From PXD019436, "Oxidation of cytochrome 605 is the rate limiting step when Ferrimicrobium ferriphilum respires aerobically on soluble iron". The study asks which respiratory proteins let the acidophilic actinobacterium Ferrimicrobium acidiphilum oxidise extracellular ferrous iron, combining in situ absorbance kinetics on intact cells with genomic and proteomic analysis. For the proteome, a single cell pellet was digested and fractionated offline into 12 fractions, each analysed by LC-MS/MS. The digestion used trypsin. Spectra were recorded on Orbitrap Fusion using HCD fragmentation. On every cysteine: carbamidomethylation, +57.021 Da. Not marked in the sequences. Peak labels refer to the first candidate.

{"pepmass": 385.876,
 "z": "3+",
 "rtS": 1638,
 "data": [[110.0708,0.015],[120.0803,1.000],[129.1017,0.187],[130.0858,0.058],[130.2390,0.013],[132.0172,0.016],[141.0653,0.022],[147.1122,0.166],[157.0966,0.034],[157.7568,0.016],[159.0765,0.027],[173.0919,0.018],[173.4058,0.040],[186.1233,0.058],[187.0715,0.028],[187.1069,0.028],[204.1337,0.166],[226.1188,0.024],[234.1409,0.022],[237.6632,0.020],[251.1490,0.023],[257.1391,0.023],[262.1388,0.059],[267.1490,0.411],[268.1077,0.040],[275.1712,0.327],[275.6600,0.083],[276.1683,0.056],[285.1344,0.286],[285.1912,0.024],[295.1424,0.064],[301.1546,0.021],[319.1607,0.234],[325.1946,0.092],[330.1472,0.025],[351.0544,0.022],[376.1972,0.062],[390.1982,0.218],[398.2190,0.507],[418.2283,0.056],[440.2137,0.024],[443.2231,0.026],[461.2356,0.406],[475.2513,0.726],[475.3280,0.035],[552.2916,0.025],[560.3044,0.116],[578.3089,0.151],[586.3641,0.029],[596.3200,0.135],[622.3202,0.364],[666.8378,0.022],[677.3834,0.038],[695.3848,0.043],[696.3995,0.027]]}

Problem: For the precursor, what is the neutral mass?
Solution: Using (m/z − 1.00728) × 3, the mass is 1154.606 Da.

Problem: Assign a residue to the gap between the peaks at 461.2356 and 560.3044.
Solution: It works out to 99.0688, which fits valine (V) (residue mass 99.0684).

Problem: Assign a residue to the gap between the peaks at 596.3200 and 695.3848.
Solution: A difference of 99.0648 is observed; it matches valine (V), residue mass 99.0684.

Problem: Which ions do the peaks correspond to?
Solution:
110.0708	imm. H
120.0803	imm. F
129.1017	y1-H2O
130.0858	y1-NH3
147.1122	y1
159.0765	int AD-CO
186.1233	y2-H2O
187.0715	int AD
187.1069	y2-NH3
204.1337	y2
251.1490	int HL
257.1391	a2
275.1712	y3
285.1344	b2
390.1982	y4
398.2190	b3
443.2231	y5-H2O
461.2356	y5
560.3044	y6
578.3089	b5-H2O
596.3200	b5
677.3834	b6-H2O
695.3848	b6

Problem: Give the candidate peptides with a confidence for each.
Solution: FHLPTVADAGK
Confidence: 99%
Could also be: n/a

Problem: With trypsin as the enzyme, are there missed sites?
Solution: No site was missed.

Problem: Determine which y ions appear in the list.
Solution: y1, y2, y3, y4, y5 and y6.

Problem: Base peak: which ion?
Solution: The m/z 120.0803 peak is imm. F, meaning the immonium ion of phenylalanine.